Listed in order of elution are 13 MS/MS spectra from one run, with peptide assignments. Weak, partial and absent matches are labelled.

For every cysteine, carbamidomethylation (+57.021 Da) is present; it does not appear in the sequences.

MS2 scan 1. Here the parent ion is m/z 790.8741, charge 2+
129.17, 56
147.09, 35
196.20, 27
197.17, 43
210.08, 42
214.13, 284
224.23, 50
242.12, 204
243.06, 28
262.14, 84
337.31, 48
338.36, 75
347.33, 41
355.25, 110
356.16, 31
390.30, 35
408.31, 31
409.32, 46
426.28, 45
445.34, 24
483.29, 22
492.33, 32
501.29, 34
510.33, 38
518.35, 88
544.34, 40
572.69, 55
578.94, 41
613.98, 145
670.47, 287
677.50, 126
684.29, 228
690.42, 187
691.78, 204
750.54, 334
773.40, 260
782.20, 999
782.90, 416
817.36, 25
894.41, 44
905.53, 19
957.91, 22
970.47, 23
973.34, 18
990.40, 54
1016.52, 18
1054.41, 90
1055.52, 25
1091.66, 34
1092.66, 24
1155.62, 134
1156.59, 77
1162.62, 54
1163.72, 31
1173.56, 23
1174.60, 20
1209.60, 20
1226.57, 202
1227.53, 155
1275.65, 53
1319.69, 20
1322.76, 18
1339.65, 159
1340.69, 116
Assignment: QIIATCM(ox)NDQKDK (0.99)
Chemical formula: C63H109N19O24S2; Protein: Elongation factor 2 (LOS1, Q9ASR1); Residues: 281-293; Residues the ladder does not order: Q1-I2, M7-D9
Peak labels: precursor-H2O 2+ 782.20, y(11) 2+ 670.47, a(2) 214.13, b(2) 242.12, y(10) 1226.57, y(11) 1339.65, y(10) isotope 1227.53, y(10) 2+ 613.98, y(9) 1155.62, y(11) isotope 1340.69, b(3) 355.25, y(8) 1054.41, y(4) 518.35, y(2) 262.14, y(9) isotope 1156.59, b(3)-NH3 338.36, y(1)-H2O 129.17, b(2)-H2O 224.23, b(3)-H2O 337.31, b(4)-NH3 409.32, b(4) 426.28, y(7) 894.41, b(5)-NH3 510.33, y(3) 390.30, y(1) 147.09, y(4)-NH3 501.29, b(3) isotope 356.16, b(4)-H2O 408.31, b(7)-NH3 817.36, y(8) isotope 1055.52, b(10)-H2O 1173.56, y(10)-NH3 1209.60, b(11) 1319.69

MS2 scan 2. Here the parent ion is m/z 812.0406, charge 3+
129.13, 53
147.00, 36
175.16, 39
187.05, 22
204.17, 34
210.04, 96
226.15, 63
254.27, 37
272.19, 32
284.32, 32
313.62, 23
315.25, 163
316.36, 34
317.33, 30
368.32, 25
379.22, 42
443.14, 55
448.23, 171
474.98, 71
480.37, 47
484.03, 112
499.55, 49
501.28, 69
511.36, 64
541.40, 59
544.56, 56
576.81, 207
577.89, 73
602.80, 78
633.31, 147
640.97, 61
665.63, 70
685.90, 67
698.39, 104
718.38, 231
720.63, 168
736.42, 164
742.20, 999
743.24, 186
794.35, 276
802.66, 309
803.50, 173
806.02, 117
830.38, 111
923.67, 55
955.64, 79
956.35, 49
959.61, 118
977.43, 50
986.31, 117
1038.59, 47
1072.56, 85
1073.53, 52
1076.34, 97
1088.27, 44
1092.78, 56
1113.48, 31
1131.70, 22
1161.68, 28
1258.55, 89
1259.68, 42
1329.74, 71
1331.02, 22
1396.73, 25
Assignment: VPNQHCSQSMANEMALLAYNR (0.80)
Peak labels: b(13) 2+ or y(13) 2+ 742.20, y(7)-H2O 802.66, b(6)-H2O 718.38, y(7)-H2O isotope 803.50, b(6) 736.42, y(11) 2+ 633.31, b(17) 2+ 956.35, b(9) 1038.59, y(1) 175.16, y(2)-NH3 272.19, y(12) 1396.73

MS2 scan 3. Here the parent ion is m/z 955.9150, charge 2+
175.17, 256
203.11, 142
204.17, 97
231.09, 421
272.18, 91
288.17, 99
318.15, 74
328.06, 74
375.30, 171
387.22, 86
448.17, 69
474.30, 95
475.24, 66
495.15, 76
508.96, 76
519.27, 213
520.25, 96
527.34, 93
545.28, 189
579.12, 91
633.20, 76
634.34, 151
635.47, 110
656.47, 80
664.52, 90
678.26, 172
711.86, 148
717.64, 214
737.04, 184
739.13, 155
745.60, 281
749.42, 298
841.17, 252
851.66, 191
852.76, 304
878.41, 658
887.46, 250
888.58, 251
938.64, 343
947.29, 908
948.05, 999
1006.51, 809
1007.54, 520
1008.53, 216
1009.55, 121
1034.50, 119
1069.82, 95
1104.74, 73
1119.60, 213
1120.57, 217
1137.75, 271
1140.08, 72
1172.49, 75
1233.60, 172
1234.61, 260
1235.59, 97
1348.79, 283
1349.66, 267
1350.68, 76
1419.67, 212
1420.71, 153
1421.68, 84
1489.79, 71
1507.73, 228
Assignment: TESSSADNIQEDDGSSLR (0.99)
Chemical formula: C73H119N23O37; Residues the ladder does not order: T1-E2, G14-S15
Peak labels: precursor-H2O 2+ 947.29, y(9) 1006.51, y(8) 878.41, y(9) isotope 1007.54, b(2) 231.09, y(7) 749.42, y(12) 1348.79, y(12) isotope 1349.66, y(1) 175.17, y(16) 2+ 841.17, b(9)-H2O 887.46, y(10) 1119.60, y(5) 519.27, y(13) 1419.67, b(6)-H2O 545.28, b(7) 678.26, y(11) 1233.60, y(3) 375.30, y(13) isotope 1420.71, y(6) 634.34, a(2) 203.11, y(2) 288.17, y(5) isotope 520.25, b(5)-H2O 474.30, b(4)-H2O 387.22, b(3) 318.15, y(14)-NH3 1489.79

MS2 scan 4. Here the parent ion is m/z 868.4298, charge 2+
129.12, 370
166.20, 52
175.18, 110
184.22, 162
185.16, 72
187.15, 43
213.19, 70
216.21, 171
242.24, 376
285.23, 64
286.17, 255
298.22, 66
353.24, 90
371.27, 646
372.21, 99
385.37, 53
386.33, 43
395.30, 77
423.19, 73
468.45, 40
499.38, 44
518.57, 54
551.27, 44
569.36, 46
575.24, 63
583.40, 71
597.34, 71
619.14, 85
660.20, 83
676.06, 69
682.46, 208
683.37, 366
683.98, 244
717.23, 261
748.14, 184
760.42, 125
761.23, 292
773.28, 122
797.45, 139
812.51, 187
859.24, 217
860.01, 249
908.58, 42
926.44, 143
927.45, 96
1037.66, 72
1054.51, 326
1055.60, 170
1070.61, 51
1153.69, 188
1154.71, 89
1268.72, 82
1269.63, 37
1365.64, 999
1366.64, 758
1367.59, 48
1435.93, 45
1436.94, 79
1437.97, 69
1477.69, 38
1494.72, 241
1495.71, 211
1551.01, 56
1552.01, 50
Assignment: IKEPDVQEDSSSFVR (0.99)
Chemical formula: C74H118N20O28; Residues the ladder does not order: I1-K2, D9-V14
Peak labels: y(12) 1365.64, y(12) isotope 1366.64, b(3) 371.27, b(2) 242.24, y(12) 2+ 683.37, y(9) 1054.51, y(13) 1494.72, precursor-H2O 2+ 859.24, y(13) isotope 1495.71, b(6) or y(6) 682.46, y(10) 1153.69, y(13) 2+ 748.14, y(9) isotope 1055.60, y(8) 926.44, y(7) 797.45, y(1) 175.18, b(3) isotope 372.21, y(8) isotope 927.45, b(3)-H2O 353.24, y(10) isotope 1154.71, y(11) 1268.72, b(5) 583.40, y(8)-H2O 908.58, b(4) 468.45, y(13)-NH3 1477.69, y(11) isotope 1269.63

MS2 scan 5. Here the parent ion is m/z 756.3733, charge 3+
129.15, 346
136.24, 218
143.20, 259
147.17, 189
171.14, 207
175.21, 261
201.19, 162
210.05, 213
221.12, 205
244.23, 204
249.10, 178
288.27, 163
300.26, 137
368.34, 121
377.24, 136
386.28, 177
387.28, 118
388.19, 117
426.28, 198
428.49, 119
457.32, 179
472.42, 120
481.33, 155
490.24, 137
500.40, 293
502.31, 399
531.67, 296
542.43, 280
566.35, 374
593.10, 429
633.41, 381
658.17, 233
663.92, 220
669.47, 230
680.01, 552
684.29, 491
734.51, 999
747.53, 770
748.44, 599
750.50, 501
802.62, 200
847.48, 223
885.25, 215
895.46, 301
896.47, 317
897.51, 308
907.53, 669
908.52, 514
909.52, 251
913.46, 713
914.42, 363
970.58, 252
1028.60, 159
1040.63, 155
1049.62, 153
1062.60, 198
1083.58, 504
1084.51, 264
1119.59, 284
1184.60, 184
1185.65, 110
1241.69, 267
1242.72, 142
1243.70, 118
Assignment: GLEQLKADDLTGINDEEHAAK (0.99)
Chemical formula: C95H155N27O37; Residues the ladder does not order: G1-L2, Q4-K6, A7-D8, L10-G12, N14-D15, H18-A20
Peak labels: y(8) 913.46, y(10) or b(10) 1083.58, precursor-H2O 3+ 750.50, y(6) 684.29, b(11) 2+ or y(11) 2+ 593.10, y(8) isotope 914.42, y(1)-H2O 129.15, y(8)-NH3 896.47, y(8)-H2O 895.46, y(10) 2+ or b(10) 2+ 542.43, b(12) 1241.69, a(2) 143.20, b(9) 970.58, b(6) 669.47, b(2) 171.14, y(4) 426.28, y(1) 147.17, y(11) or b(11) 1184.60, y(8) 2+ 457.32, y(2)-NH3 201.19, b(12) isotope 1242.72, b(3) 300.26, b(8) 2+ 428.49

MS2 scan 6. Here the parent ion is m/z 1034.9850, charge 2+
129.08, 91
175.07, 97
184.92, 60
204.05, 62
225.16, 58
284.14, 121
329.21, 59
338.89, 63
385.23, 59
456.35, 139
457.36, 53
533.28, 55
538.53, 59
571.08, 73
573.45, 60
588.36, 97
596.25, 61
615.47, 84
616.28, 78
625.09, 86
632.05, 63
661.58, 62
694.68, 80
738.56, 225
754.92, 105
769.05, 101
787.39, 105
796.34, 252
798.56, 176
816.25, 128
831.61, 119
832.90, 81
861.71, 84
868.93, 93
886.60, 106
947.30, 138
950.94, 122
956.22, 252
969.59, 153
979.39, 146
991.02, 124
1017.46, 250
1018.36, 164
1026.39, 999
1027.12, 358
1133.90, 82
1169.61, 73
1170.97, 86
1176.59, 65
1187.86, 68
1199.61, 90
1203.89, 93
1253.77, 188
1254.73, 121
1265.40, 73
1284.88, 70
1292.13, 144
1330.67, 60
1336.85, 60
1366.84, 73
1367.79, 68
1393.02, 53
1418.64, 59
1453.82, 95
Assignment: EYDAHSIYGFSETIATHK (0.99)
Chemical formula: C93H133N23O31; Residues the ladder does not order: E1-D3, G9-F10, S11-I14, H17-K18
Peak labels: precursor-H2O 2+ 1026.39, y(14) 2+ 796.34, y(11) 1253.77, b(7)-H2O or b(14)-H2O 2+ 798.56, b(8) 979.39, y(4) 456.35, b(7) 816.25, y(11) isotope 1254.73, y(2) 284.14, y(15) 2+ 831.61, y(8) 886.60, a(5) 588.36, y(13) 1453.82, y(1)-H2O 129.08, y(12) 1366.84, y(12) isotope 1367.79, y(3) 385.23, y(4) isotope 457.36

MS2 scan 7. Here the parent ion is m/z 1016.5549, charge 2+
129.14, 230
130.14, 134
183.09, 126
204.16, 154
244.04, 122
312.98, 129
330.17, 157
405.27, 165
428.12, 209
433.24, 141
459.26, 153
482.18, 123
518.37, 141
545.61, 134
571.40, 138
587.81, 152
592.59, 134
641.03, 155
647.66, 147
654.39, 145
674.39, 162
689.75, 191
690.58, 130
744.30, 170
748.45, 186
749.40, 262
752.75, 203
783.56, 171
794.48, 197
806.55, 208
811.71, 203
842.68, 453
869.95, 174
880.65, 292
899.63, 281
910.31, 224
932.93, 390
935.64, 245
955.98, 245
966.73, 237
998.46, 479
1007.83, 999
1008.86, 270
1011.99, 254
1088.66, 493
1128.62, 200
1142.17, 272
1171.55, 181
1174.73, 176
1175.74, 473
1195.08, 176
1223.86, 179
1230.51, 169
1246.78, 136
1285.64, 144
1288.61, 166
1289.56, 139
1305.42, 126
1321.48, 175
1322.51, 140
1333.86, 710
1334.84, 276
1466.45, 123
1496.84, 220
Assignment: FSISTYSASGVALTSTALKK (0.99)
Chemical formula: C91H150N22O30; Residues the ladder does not order: F1-S2, I3-T5, G10-A12, T14-T16, A17-K20
Peak labels: precursor-H2O 2+ 1007.83, y(14) 1333.86, y(11) 1088.66, y(12) 1175.74, y(18) 2+ 899.63, y(14) isotope 1334.84, y(1)-H2O 129.14, y(15) 1496.84, y(7) 748.45, b(12) 1171.55, b(3)-H2O 330.17, y(4) 459.26, b(5)-H2O 518.37, y(13) 1246.78

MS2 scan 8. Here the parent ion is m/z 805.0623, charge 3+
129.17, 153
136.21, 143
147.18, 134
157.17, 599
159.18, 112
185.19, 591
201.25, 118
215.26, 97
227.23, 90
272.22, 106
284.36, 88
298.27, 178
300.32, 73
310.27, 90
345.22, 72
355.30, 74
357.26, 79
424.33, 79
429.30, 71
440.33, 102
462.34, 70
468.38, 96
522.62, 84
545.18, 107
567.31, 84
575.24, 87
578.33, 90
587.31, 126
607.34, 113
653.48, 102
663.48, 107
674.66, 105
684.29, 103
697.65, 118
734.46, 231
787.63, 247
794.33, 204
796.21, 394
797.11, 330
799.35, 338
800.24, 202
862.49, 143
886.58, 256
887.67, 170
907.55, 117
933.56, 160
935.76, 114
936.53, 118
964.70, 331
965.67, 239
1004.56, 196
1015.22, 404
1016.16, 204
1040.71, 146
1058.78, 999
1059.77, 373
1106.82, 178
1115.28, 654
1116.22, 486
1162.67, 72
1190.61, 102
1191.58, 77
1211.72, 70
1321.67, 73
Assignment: AIISTGVGQHQMWAAQFYNYK (0.99)
Chemical formula: C111H161N29O30S; Residues the ladder does not order: A1-I2, T5-G6, G8-Q9, H10-Q11
Peak labels: y(18) 2+ 1058.78, y(19) 2+ 1115.28, a(2) 157.17, b(2) 185.19, y(17) 2+ 1015.22, precursor-H2O 3+ 799.35, y(16) 2+ or b(10) 964.70, y(14) 2+ 886.58, y(5) 734.46, y(12) 2+ 794.33, y(8) 1004.56, b(3) 298.27, y(7) 933.56, y(1)-H2O 129.17, imm. Y 136.21, y(6) 862.49, y(1) 147.18, y(4) 587.31, imm. W 159.18, b(6) 2+ 272.22, y(9) 1190.61, b(5)-H2O 468.38, y(2) 310.27, y(3) 424.33, a(4) 357.26, y(9) isotope 1191.58, y(10) 1321.67, y(20)-H2O 2+ 1162.67

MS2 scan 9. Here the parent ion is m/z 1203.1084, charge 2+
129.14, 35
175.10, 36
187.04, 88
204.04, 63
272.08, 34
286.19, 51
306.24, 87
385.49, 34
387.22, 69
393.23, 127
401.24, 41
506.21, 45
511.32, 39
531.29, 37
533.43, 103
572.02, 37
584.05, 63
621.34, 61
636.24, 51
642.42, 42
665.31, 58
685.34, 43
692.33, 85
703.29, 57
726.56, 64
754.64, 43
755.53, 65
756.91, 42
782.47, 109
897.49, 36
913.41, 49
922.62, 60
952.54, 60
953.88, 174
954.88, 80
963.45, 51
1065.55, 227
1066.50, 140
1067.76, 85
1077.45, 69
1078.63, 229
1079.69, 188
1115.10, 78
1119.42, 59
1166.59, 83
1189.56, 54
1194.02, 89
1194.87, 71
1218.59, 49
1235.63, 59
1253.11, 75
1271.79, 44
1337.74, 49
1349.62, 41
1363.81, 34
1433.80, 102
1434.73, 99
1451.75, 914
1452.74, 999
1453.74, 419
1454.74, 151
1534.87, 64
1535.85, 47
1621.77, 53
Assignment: VTVTQLAASGNQGTGSQIADISMR (0.90)
Chemical formula: C98H169N31O37S; Protein: UBP1-associated protein 2C (UBA2C, Q9LKA4); Residues: 144-167; Residues the ladder does not order: V1-T4, Q5-L6, G10-N11, G13-T14, G15-I18
Peak labels: y(3) 393.23, precursor-H2O 2+ 1194.02, y(2) 306.24, y(6) 692.33, y(10) 1077.45, y(15) 1534.87, y(5) 621.34, y(12) 1235.63, y(16) 1621.77, y(12)-NH3 1218.59, y(15) isotope 1535.85, y(4) 506.21, a(7) 685.34, b(6) 642.42, b(4) 401.24, b(5)-H2O 511.32, y(1) 175.10, a(3) 272.08, y(13) 1363.81

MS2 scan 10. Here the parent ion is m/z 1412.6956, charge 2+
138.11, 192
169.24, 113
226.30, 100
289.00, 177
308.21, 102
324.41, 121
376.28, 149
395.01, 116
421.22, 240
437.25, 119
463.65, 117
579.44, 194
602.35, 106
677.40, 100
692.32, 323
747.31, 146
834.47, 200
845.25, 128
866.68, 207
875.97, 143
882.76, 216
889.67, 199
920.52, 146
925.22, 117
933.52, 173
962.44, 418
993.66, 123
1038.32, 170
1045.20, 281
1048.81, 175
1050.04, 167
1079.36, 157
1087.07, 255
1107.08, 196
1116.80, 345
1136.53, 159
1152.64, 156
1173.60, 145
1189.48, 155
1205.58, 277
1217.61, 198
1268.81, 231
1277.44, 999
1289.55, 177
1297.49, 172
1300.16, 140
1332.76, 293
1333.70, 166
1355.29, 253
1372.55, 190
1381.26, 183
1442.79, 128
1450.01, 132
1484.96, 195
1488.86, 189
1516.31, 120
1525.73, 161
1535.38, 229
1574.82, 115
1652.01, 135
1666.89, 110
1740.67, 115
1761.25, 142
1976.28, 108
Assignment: IASPPIIASCYYGVDTPSSNELISNR (0.90)
Chemical formula: C123H194N32O42S; Residues the ladder does not order: I1-S3, P4-I6, A8-Y11, G13-V14, P17-E21, N25-R26
Peak labels: y(23) 2+ 1277.44, y(10) 1116.80, b(7) 692.32, y(12) 1332.76, y(11) 1217.61, b(6) 579.44, y(14) 1488.86, y(2) 289.00, y(12) isotope 1333.70, y(3) 376.28, b(11) 1173.60, y(15) 1652.01, y(5) 602.35

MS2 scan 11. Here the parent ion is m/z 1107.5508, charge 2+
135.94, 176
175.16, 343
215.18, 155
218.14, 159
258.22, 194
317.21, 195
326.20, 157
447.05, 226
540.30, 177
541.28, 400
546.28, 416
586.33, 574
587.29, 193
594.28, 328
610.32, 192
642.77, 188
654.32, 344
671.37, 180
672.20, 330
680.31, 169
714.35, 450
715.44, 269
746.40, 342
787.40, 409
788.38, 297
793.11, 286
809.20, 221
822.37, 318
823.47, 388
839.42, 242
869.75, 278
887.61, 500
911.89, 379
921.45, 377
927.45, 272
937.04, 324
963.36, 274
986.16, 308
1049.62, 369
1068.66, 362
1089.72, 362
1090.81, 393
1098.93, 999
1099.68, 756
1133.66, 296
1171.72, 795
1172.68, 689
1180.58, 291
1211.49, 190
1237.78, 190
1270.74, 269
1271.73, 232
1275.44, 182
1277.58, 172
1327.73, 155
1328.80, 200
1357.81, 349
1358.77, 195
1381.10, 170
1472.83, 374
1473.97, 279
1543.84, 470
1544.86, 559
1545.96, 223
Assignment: AGLSDNLADSVSYVDIYNVAK (0.99)
Chemical formula: C97H152N24O35; Protein: Dihydroneopterin aldolase 2 (FOLB2, Q9FM54); Residues: 49-69; Residues the ladder does not order: A1-L7, S12-Y13, D15-I16, Y17-N18, A20-K21
Peak labels: precursor-H2O 2+ 1098.93, y(10) 1171.72, y(10) isotope 1172.68, y(10) 2+ 586.33, y(14) isotope 1544.86, y(14) 1543.84, b(6)-NH3 541.28, y(8) 921.45, y(13) 1472.83, y(12) 1357.81, b(7)-NH3 654.32, y(5) 594.28, y(7) 822.37, y(13) isotope 1473.97, b(10)-NH3 927.45, y(11) 1270.74, b(9)-H2O 839.42, y(11) isotope 1271.73, y(12) isotope 1358.77, y(3) 317.21, b(7) 671.37, b(6)-H2O 540.30, y(2) 218.14

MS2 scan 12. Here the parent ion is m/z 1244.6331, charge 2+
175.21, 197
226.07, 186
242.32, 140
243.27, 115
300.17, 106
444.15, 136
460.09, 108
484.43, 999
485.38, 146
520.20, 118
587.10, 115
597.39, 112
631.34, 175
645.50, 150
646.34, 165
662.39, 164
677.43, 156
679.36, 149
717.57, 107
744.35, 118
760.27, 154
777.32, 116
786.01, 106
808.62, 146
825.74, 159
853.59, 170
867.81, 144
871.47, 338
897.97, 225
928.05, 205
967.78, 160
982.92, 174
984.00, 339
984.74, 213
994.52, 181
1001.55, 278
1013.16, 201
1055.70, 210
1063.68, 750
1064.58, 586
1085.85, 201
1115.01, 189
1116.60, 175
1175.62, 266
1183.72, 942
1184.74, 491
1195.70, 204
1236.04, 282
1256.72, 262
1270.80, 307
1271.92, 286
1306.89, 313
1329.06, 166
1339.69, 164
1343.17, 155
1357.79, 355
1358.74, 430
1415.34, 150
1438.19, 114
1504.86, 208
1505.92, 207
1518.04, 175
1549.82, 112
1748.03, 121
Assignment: GLIQSDQELFSSPDASDTLPLVR (0.90)
Chemical formula: C108H174N28O39; Residues the ladder does not order: G1-E8, P13-L19, P20-V22
Peak labels: y(4) 484.43, y(11) 1183.72, y(11) isotope 1184.74, y(13) 1357.79, b(8) 871.47, y(12) 1270.80, y(12) isotope 1271.92, precursor-H2O 2+ 1236.04, y(14) 1504.86, y(14) isotope 1505.92, y(1) 175.21, b(8)-H2O 853.59, y(13) 2+ 679.36, y(4) isotope 485.38, b(6)-NH3 597.39

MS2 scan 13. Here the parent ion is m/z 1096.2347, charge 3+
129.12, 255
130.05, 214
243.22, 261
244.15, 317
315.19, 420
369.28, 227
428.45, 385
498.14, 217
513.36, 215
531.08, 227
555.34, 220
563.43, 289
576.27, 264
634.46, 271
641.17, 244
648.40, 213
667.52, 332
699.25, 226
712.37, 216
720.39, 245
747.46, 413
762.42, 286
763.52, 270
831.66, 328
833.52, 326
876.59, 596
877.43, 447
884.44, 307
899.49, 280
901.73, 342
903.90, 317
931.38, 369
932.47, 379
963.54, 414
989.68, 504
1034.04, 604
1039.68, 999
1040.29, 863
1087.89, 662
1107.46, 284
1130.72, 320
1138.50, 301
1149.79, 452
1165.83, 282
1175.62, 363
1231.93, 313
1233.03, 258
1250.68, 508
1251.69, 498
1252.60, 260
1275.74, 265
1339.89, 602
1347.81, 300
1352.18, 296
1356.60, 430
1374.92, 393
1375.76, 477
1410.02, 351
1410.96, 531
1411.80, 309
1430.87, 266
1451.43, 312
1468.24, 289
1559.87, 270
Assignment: VAPSLAAGCTAILKPSELASVTCLELADICR (0.90)
Chemical formula: C140H240N38O46S3; Protein: Aminoaldehyde dehydrogenase ALDH10A8, chloroplastic (ALDH10A8, Q9S795); Residues: 172-202; Residues the ladder does not order: V1-A2, P3-A6, A7-G8, C9-V21, T22-C23, D28-R31
Peak labels: y(29) 3+ 1039.68, y(7) 876.59, y(10) 1250.68, y(8) 989.68, y(10) isotope 1251.69, b(23) 2+ or y(9) 1149.79, y(6) 747.46, y(25) 2+ 1374.92, b(8) 667.52, b(29)-H2O 2+ or b(29)-NH3 2+ 1468.24, y(4) 563.43, y(5) 634.46

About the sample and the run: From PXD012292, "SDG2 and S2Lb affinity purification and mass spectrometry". The specimen is from Arabidopsis thaliana. The sample: material: seedlings; time: 10 days old. The digest was prepared with trypsin. Instrument: Orbitrap Fusion. Fragment m/z values are accurate only to about 0.5.